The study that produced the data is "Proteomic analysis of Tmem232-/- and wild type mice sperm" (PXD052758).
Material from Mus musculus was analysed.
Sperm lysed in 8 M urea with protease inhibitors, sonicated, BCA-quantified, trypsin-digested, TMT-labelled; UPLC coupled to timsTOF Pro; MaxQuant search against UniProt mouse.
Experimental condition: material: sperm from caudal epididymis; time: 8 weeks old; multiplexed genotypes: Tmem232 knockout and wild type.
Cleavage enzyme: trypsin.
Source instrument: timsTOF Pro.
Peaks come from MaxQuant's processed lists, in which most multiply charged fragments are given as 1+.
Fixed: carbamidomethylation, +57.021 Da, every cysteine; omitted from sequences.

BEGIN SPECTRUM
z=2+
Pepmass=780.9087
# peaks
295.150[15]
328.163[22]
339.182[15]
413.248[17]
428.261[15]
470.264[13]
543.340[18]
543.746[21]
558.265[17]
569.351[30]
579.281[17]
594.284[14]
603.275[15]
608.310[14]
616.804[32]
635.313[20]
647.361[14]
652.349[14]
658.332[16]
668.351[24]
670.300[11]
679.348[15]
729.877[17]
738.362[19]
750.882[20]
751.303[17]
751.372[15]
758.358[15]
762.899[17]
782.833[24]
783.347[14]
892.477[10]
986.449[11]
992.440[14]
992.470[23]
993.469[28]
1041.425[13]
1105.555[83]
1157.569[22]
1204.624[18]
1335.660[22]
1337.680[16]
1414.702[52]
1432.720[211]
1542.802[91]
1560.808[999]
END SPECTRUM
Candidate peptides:
#1 KPMVLGHEAAGTVTK with a sodium ion in place of a proton (+21.982 Da) (unlocalised) | fairly confident, 90%
Protein's organism: Mus musculus | Measured neutral mass: 1559.803 Da
Fragment matches:
mz,ion
339.18,b3-H2O
569.35,b5
647.36,y7
992.47,y10
993.47,y10 13C
1105.56,y11
1204.62,y12
1335.66,y13
1414.70,b14
1432.72,y14
1560.81,parent